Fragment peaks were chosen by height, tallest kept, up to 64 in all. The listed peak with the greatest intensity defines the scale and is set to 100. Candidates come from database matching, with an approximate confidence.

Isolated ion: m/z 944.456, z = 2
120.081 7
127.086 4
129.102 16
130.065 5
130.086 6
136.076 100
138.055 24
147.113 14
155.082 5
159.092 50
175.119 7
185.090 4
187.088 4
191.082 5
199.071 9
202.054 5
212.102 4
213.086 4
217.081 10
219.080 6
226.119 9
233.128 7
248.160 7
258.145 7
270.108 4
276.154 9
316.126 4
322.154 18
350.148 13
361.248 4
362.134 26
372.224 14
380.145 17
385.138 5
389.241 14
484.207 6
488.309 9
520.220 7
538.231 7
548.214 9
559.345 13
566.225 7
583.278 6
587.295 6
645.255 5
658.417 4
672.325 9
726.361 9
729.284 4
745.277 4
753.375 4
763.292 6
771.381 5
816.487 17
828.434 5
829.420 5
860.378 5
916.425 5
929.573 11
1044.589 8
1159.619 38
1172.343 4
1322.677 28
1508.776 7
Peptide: ESYWYN(deam)DIGTVAVIEK 99%
Formula: C87H126N18O29
Order taken from the database: E1-S2, G9-T10
Fragment matches: y1 = 147.113, y2 = 276.154, y3 = 389.241, y4 = 488.309, y5 = 559.345, y6 = 658.417, y8 = 816.487, y9 = 929.573, y10 = 1044.589, y11 = 1159.619, y12 = 1322.677, y13 = 1508.776, b2 = 217.081, b3 = 380.145, b4 = 566.225, b5 = 729.284, y1-18 = 129.102, y1-17 = 130.086, y2-18 = 258.145, b2-18 = 199.071, b3-18 = 362.134, b4-18 = 548.214, a4 = 538.231, YW-28 internal = 322.154, YW internal = 350.148, imm. Y = 136.076, imm. W = 159.092

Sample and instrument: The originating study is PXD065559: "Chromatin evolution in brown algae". Sample details: organism: Undaria pinnatifida; medium: Provasoli enriched seawater; extract: acid-extracted histones, in-gel trypsin digest; method: Orbitrap Astral, data-dependent acquisition. Protease for the digest: trypsin. Note that fragmentation was by HCD.